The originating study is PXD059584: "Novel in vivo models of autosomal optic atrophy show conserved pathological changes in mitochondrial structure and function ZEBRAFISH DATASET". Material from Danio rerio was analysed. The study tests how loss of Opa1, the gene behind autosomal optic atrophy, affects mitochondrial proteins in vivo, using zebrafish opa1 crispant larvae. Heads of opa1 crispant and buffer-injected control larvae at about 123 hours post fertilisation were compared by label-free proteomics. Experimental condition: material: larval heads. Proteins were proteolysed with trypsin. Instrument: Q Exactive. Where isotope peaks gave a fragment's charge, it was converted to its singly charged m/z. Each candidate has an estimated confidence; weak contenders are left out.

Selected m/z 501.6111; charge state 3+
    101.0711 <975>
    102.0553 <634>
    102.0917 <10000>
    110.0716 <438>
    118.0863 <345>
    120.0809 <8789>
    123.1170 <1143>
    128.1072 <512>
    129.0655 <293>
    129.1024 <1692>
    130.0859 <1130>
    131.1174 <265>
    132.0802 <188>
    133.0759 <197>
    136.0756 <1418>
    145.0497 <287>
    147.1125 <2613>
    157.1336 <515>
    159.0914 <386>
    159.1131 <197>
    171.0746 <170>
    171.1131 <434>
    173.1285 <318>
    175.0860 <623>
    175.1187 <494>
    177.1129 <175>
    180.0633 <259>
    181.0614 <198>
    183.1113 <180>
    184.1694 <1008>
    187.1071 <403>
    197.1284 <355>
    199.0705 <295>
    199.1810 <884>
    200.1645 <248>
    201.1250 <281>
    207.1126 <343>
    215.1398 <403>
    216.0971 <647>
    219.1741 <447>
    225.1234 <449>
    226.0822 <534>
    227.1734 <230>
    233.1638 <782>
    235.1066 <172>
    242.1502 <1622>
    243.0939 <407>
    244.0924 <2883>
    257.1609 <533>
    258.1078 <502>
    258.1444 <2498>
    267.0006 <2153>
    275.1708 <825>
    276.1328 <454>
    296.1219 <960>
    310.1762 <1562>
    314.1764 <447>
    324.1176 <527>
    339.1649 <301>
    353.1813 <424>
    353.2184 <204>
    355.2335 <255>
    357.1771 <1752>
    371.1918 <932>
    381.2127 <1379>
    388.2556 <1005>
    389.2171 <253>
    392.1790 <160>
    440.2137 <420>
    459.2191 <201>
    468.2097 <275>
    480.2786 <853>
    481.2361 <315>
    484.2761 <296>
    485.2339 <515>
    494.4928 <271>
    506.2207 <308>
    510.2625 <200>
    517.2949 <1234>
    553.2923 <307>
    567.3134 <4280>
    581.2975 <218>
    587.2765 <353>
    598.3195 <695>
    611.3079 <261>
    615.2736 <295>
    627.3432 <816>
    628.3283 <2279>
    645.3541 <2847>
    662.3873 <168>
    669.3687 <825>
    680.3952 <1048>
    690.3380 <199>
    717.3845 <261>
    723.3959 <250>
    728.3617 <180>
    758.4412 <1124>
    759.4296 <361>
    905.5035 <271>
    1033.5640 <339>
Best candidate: NEIIGAFIQELQK, very high
Formula: C68H111N17O21
Calculated monoisotopic mass: 1501.8140 Da
Share of listed intensity explained: 48%
Bond coverage: 10 of 12
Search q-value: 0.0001
From protein: Vasodilator-stimulated phosphoprotein (vaspb, Q1LVK6)
Measured neutral mass: 1501.811 Da
Residues the ladder does not order: N1-E2, G5-A6
Ion assignments: y1 +K at 147.11; y2 +Q at 275.17; y3 +L at 388.26; y4 +E at 517.29; y5 +Q at 645.35; y6 +I at 758.44; y7 +F at 905.50; y9 +GA at 1033.56; b2 +NE at 244.09; b3 +I at 357.18; b6 +IGA at 598.32; y1-H2O at 129.10; y1-NH3 at 130.09; y2-H2O at 257.16; y2-NH3 at 258.14; y5-H2O at 627.34; y5-NH3 at 628.33; y5-H2O^2+ at 314.18; b2-H2O at 226.08; b3-H2O at 339.16; b5-NH3 at 510.26; b6-NH3 at 581.30; b7-NH3 at 728.36; a2 at 216.10; internal IGA at 242.15; internal GAF at 276.13; internal IQE-H2O at 353.18; internal IIGA at 355.23; internal IQE at 371.19; internal FIQ at 389.22; internal IQEL at 484.28; immonium Q at 101.07; immonium E at 102.06; immonium F at 120.08